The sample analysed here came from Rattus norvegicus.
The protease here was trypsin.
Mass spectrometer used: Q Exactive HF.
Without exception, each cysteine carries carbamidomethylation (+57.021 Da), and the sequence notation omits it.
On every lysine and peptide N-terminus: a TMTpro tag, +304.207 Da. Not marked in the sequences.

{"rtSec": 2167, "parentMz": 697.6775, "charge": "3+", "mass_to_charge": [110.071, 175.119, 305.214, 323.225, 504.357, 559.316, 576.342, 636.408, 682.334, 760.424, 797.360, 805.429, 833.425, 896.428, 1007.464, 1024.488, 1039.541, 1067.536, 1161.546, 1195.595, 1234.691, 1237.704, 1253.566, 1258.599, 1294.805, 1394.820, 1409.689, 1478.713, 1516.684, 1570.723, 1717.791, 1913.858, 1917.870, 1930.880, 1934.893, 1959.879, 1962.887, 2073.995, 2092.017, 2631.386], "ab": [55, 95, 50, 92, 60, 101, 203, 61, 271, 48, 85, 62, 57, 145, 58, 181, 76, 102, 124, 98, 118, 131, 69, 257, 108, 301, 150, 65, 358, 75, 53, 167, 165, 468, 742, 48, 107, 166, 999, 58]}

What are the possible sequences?
1. RDPCPHQVDCFLSR	0.99

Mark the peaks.
110.071 -> H immonium, 175.119 -> y1, 305.214 -> cleaved tag, 559.316 -> b2-NH3, 576.342 -> b2, 682.334 -> y5, 797.360 -> y6, 805.429 -> a4, 833.425 -> b4, 896.428 -> y7, 1007.464 -> y8-NH3, 1024.488 -> y8, 1039.541 -> a6, 1067.536 -> b6, 1161.546 -> y9, 1195.595 -> b7, 1258.599 -> y10, 1409.689 -> b9

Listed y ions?
y1, y5, y6, y7, y8, y9 and y10.

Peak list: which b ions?
b2, b4, b6, b7 and b9.

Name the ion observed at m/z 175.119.
The m/z 175.119 peak is y1, meaning the last residue (R), charge 1+.